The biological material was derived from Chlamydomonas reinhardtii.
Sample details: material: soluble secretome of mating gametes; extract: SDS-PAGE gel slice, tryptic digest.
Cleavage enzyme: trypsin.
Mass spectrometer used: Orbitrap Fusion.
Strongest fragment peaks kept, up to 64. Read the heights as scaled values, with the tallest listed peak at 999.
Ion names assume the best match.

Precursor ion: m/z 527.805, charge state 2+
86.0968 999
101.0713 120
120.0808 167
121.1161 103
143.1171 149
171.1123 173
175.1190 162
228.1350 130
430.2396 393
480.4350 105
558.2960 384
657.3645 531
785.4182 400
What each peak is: {"y1 +R": 175.1190, "y4 +PSA": 430.2396, "y5 +Q": 558.2960, "y6 +V": 657.3645, "y7 +Q": 785.4182, "b2 +GL": 171.1123, "a2": 143.1171, "internal VQ": 228.1350, "imm L/I": 86.0968, "imm Q": 101.0713}
Candidate peptides:
  GLVQVQPSAR 99%
Chemical formula: C45H79N15O14; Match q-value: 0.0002; From protein: Iron-sulfur cluster assembly protein (CHLRE_15g643600v5, A0A2K3CWZ1); Protein positions: 423-432